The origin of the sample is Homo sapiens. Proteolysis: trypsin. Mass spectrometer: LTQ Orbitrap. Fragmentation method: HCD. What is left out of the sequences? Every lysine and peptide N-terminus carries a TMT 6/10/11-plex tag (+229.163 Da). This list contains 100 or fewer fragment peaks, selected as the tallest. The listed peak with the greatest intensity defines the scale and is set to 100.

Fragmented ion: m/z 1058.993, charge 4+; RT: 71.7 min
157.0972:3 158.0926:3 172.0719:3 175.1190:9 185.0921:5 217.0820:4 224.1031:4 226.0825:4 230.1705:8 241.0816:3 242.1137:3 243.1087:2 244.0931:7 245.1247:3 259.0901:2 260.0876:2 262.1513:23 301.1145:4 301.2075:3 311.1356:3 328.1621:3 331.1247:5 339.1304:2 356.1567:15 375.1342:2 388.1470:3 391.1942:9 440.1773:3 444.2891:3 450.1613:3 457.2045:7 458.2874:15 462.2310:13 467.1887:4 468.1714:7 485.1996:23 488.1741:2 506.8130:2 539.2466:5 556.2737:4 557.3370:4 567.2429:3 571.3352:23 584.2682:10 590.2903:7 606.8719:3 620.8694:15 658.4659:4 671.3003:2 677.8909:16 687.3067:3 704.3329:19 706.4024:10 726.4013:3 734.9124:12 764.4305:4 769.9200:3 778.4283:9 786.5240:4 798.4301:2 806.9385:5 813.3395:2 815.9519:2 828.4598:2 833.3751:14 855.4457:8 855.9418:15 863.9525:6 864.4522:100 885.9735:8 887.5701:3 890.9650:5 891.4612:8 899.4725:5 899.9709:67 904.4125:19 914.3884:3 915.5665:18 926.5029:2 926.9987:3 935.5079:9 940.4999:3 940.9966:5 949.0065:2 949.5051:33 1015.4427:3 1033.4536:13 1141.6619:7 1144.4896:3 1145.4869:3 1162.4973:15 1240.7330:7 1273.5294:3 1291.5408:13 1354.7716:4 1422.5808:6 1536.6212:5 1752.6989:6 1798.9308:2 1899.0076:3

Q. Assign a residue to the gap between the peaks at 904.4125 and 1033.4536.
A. Observed difference: 129.0411. Matching residue: glutamate (E). Residue mass: 129.0426.

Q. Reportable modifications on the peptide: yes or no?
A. No reportable modification.

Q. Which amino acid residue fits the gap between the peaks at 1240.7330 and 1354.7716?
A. Between the peaks lies a gap of 114.0386, matching asparagine (N), for which the residue mass is 114.0429.

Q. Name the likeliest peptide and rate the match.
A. AKQEPEVNGGSGDAVPSGNEVSENMEEEAENQAESR, 0.99

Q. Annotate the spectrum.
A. 175.1190 y1, 262.1513 y2, 391.1942 y3, 462.2310 y4, 590.2903 y5, 704.3329 y6, 833.3751 y7, 904.4125 y8, 1033.4536 y9, 1162.4973 y10, 1291.5408 y11, 1422.5808 y12, 1536.6212 y13, 1752.6989 y15, 301.2075 b1, 658.4659 b2, 786.5240 b3, 915.5665 b4, 458.2874 b4++, 506.8130 b5++, 1141.6619 b6, 571.3352 b6++, 1240.7330 b7, 620.8694 b7++, 1354.7716 b8, 677.8909 b8++, 706.4024 b9++, 734.9124 b10++, 778.4283 b11++, 806.9385 b12++, 864.4522 b13++, 1798.9308 b14, 899.9709 b14++, 949.5051 b15++, 158.0926 y1-NH3, 245.1247 y2-NH3, 687.3067 y6-NH3, 1015.4427 y9-H2O, 1144.4896 y10-H2O, 1273.5294 y11-H2O, 726.4013 b10-NH3++, 769.9200 b11-NH3++, 798.4301 b12-NH3++, 855.4457 b13-H2O++, 855.9418 b13-NH3++, 890.9650 b14-H2O++, 891.4612 b14-NH3++, 940.4999 b15-H2O++, 940.9966 b15-NH3++, 887.5701 a4, 157.0972 internal PS-CO, 172.0719 internal NG, 185.0921 internal PS, 217.0820 internal SE, 224.1031 internal PSG-H2O, 226.0825 internal NE-H2O, 241.0816 internal EE-H2O, 242.1137 internal PSG, 243.1087 internal NQ, 244.0931 internal NE, 259.0901 internal EE, 260.0876 internal SGD, 301.1145 internal GNE, 328.1621 internal VNGG, 331.1247 internal SEN, 356.1567 internal PSGN, 375.1342 internal ENM, 388.1470 internal SGNE, 485.1996 internal PSGNE, 584.2682 internal PSGNEV, 230.1705 intact tag, 1145.4869 y10-H2O isotope